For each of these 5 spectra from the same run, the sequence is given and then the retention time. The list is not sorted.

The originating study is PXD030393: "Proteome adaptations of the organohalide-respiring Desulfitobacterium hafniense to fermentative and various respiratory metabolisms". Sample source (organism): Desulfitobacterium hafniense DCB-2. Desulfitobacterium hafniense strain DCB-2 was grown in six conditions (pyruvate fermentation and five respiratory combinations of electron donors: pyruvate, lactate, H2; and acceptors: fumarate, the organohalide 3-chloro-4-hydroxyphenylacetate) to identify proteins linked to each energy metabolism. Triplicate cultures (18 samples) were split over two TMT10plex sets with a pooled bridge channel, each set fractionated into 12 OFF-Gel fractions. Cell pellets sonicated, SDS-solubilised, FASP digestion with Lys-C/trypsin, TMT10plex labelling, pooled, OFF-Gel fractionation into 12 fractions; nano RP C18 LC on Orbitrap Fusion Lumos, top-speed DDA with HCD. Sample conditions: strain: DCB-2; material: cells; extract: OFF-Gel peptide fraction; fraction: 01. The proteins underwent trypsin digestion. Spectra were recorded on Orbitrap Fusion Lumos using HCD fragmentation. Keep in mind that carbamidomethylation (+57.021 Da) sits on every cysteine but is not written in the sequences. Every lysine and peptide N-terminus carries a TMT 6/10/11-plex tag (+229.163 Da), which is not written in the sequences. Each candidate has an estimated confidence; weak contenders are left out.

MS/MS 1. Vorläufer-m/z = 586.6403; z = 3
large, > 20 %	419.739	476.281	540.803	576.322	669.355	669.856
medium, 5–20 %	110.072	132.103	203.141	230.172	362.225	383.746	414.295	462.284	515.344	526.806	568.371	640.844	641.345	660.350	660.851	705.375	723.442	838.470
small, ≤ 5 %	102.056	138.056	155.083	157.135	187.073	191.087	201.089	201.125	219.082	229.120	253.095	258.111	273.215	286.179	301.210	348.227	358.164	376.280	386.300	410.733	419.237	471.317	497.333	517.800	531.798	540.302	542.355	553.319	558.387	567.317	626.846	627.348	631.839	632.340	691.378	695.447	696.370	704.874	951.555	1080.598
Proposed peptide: AITAHDLEAEGAM(+15.99)AL (confidence 0.99)
Interpreted peaks: 102.056 E immonium, 110.072 H immonium, 132.103 y_1, 187.073 int. EG, 191.087 int. AM(+15.99)-CO, 201.089 int. EA, 201.125 int. DL-CO, 203.141 y_2, 219.082 int. AM(+15.99), 229.120 int. DL, 230.172 whole tag, 253.095 int. HD, 258.111 int. AEG, 273.215 a_1, 286.179 y_3-CH4SO, 301.210 b_1, 358.164 int. DLE, 362.225 b_5(2+), 386.300 a_2, 410.733 b_6-H2O(2+), 414.295 b_2, 419.739 b_6(2+), 476.281 b_7(2+), 497.333 b_3-H2O, 515.344 b_3, 531.798 b_8-H2O(2+), 540.803 b_8(2+), 567.317 b_9-H2O(2+), 568.371 b_4-H2O, 576.322 b_9(2+), 631.839 b_10-H2O(2+), 632.340 b_10-H2O(2+) iso1, 640.844 b_10(2+), 641.345 b_10(2+) iso1, 660.350 b_11-H2O(2+), 660.851 b_11-H2O(2+) iso1, 669.355 b_11(2+), 669.856 b_11(2+) iso1, 695.447 a_5, 704.874 b_12(2+), 705.375 b_12(2+) iso1, 723.442 b_5, 838.470 b_6, 951.555 b_7, 1080.598 b_8
Recorded at 89.6 min

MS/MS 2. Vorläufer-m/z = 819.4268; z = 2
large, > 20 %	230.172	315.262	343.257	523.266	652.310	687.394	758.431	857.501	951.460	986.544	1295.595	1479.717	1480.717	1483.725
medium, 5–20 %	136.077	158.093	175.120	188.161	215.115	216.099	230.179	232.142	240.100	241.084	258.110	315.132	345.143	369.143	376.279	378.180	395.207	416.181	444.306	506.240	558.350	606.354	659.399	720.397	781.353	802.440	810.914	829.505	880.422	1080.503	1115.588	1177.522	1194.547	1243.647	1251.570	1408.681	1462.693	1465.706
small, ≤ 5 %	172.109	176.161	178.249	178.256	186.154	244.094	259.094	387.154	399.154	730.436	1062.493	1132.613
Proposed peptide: ITNEAVEQ(+0.98)QYGR (confidence 0.99)
Interpreted peaks: 136.077 Y immonium, 158.093 y_1-NH3, 175.120 y_1, 215.115 y_2-NH3, 216.099 int. TN, 230.172 whole tag, 232.142 y_2, 241.084 int. EQ(+0.98)-H2O, 244.094 int. NE, 258.110 int. Q(+0.98)Q, 259.094 int. EQ(+0.98), 315.132 int. NEA, 315.262 a_1, 343.257 b_1, 345.143 int. TNE, 369.143 int. EQ(+0.98)Q-H2O, 378.180 y_3-NH3, 387.154 int. EQ(+0.98)Q, 395.207 y_3, 416.181 int. TNEA, 444.306 b_2, 506.240 y_4-NH3, 523.266 y_4, 558.350 b_3, 652.310 y_5, 659.399 a_4, 687.394 b_4, 730.436 a_5, 758.431 b_5, 781.353 y_6, 810.914 parent-NH3(2+), 829.505 a_6, 857.501 b_6, 880.422 y_7, 951.460 y_8, 986.544 b_7, 1062.493 y_9-H2O, 1080.503 y_9, 1115.588 b_8, 1177.522 y_10-NH3, 1194.547 y_10, 1243.647 b_9, 1295.595 y_11
Recorded at 68.9 min

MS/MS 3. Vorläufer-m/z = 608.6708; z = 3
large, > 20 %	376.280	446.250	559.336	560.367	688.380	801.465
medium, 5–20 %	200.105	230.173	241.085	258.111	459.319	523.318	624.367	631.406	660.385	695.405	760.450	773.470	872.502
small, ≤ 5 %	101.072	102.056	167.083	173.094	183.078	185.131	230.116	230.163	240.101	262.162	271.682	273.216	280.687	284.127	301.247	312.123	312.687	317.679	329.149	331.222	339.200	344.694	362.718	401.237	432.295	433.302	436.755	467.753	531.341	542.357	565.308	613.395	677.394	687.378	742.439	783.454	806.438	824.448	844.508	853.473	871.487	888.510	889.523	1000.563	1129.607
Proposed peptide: TDIEIAQEATM(+15.99)K (confidence 0.99)
Interpreted peaks: 101.072 Q immonium, 102.056 E immonium, 173.094 int. AT, 185.131 int. IA, 200.105 int. AQ, 230.116 int. QE-CO, 230.163 y_2-CH4SO(2+), 230.173 whole tag, 240.101 int. QE-H2O, 258.111 int. QE, 262.162 y_2(2+), 280.687 y_3-CH4SO(2+), 312.687 y_3(2+), 329.149 int. AQE, 331.222 b_1, 339.200 y_4-H2O(2+), 376.280 y_1, 446.250 b_2, 459.319 y_2-CH4SO, 467.753 y_6-H2O(2+), 523.318 y_2, 531.341 a_3, 559.336 b_3, 560.367 y_3-CH4SO, 624.367 y_3, 631.406 y_4-CH4SO, 660.385 a_4, 677.394 y_4-H2O, 688.380 b_4, 695.405 y_4, 760.450 y_5-CH4SO, 773.470 a_5, 783.454 b_5-H2O, 801.465 b_5, 806.438 y_5-H2O, 824.448 y_5, 844.508 a_6, 872.502 b_6, 888.510 y_6-CH4SO, 1000.563 b_7, 1129.607 b_8
Recorded at 82.2 min

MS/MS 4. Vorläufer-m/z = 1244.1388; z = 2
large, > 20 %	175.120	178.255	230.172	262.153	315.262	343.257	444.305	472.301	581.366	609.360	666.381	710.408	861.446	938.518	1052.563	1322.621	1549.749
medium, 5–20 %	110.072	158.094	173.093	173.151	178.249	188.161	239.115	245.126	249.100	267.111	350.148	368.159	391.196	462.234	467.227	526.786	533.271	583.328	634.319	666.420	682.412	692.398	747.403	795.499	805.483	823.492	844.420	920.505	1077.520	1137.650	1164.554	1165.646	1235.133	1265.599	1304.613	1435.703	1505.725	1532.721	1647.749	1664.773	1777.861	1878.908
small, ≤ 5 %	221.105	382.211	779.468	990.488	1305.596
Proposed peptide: LEHTIN(+0.98)NLGTSSENLTAAESR (confidence 0.99)
Interpreted peaks: 110.072 H immonium, 158.094 y_1-NH3, 173.093 int. TA, 175.120 y_1, 221.105 int. HT-H2O, 230.172 whole tag, 239.115 int. HT, 245.126 y_2-NH3, 249.100 int. EH-H2O, 262.153 y_2, 267.111 int. EH, 315.262 a_1, 343.257 b_1, 350.148 int. EHT-H2O, 368.159 int. EHT, 391.196 y_3, 444.305 a_2, 462.234 y_4, 467.227 int. HTIN(+0.98), 472.301 b_2, 533.271 y_5, 581.366 a_3, 609.360 b_3, 634.319 y_6, 682.412 a_4, 692.398 b_4-H2O, 710.408 b_4, 747.403 y_7, 795.499 a_5, 805.483 b_5-H2O, 823.492 b_5, 844.420 y_8-NH3, 861.446 y_8, 920.505 b_6-H2O, 938.518 b_6, 990.488 y_9, 1052.563 b_7, 1077.520 y_10, 1137.650 a_8, 1164.554 y_11, 1165.646 b_8, 1235.133 parent-H2O(2+), 1265.599 y_12, 1304.613 y_13-H2O, 1305.596 y_13-NH3, 1322.621 y_13, 1435.703 y_14, 1532.721 y_15-NH3, 1549.749 y_15, 1647.749 y_16-NH3, 1664.773 y_16, 1777.861 y_17, 1878.908 y_18
Recorded at 82.3 min

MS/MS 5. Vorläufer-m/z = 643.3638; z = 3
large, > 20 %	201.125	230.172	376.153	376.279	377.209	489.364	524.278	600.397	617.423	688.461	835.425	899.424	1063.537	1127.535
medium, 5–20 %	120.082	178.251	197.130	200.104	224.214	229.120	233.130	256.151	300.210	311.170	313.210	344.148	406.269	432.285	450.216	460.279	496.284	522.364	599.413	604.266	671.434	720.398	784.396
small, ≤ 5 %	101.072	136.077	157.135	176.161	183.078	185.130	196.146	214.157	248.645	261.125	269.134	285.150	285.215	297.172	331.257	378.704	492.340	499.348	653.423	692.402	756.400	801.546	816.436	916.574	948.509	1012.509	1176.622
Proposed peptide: M(+15.99)FPYDLDLAQLK (confidence 0.99)
Interpreted peaks: 101.072 Q immonium, 120.082 F immonium, 136.077 Y immonium, 157.135 int. LA-CO, 185.130 int. LA, 200.104 int. AQ, 201.125 int. DL-CO, 229.120 int. DL, 230.172 whole tag, 233.130 int. PY-CO, 261.125 int. PY, 344.148 int. DLD, 376.153 int. PYD, 376.279 y_1, 377.209 b_1, 460.279 b_2-CH4SO, 489.364 y_2, 496.284 a_2, 524.278 b_2, 599.413 y_3-H2O, 600.397 y_3-NH3, 604.266 int. PYDLD, 617.423 y_3, 671.434 y_4-NH3, 688.461 y_4, 720.398 b_4-CH4SO, 756.400 a_4, 784.396 b_4, 801.546 y_5, 835.425 b_5-CH4SO, 899.424 b_5, 916.574 y_6, 948.509 b_6-CH4SO, 1012.509 b_6, 1063.537 b_7-CH4SO, 1127.535 b_7, 1176.622 b_8-CH4SO
Recorded at 113.5 min